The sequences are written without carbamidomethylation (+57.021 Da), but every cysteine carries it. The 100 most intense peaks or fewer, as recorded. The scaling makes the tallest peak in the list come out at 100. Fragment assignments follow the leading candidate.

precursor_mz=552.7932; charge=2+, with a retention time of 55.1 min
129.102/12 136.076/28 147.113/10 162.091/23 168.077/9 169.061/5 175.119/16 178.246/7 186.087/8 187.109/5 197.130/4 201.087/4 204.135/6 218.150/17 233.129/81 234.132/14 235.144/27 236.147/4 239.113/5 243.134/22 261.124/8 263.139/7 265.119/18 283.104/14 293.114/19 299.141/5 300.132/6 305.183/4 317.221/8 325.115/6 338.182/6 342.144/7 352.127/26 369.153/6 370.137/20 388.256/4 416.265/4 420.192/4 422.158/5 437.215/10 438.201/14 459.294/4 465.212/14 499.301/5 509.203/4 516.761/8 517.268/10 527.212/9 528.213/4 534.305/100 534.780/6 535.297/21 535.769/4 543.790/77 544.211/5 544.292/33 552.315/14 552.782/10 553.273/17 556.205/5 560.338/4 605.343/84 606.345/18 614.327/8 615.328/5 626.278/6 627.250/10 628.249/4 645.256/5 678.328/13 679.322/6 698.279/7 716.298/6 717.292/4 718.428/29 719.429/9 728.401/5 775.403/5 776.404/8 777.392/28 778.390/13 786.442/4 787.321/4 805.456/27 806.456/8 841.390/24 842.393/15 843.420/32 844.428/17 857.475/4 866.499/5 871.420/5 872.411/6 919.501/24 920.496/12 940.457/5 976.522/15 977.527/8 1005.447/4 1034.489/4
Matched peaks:
175.119 y1
338.182 y2
534.305 y4
605.343 y5
718.428 y6
805.456 y7
919.501 y8
976.522 y9
186.087 b2
300.132 b3
168.077 b2-H2O
169.061 b2-NH3
283.104 b3-NH3
369.153 b4-H2O
370.137 b4-NH3
543.790 prec-H2O^2+
197.130 int. PV
235.144 int. VY-CO
263.139 int. VY
136.076 Imm-Y
236.147 int. VY-CO iso1
544.292 prec-H2O^2+ iso1
606.345 y5 iso1
719.429 y6 iso1
806.456 y7 iso1
977.527 y9 iso1
Peptide: QGNSLAPVYR
Confidence in the match: secure, 99%
Formula: C48H77N15O15
Calculated mass: 1103.5724 Da
Precursor mass error: -0.5 ppm
Matched intensity: 44%
Bonds covered: 8 of 9
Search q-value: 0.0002
Source protein: C-type LECtin (hrg-11.3, G5ECR0)
Location: 233-242
Taxon: Caenorhabditis elegans
Precursor neutral mass: 1103.572 Da

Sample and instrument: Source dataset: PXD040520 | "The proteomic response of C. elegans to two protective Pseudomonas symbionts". Taxonomy: Caenorhabditis elegans. Recorded for this sample: material: whole body; genotype: wild type; treatment: Escherichia coli OP50 (control); time: 12 h post L4 (young adult); medium: peptone-free medium plates. Digestion of the proteins employed trypsin. Spectra were acquired by HCD fragmentation; the instrument was Orbitrap Fusion Lumos.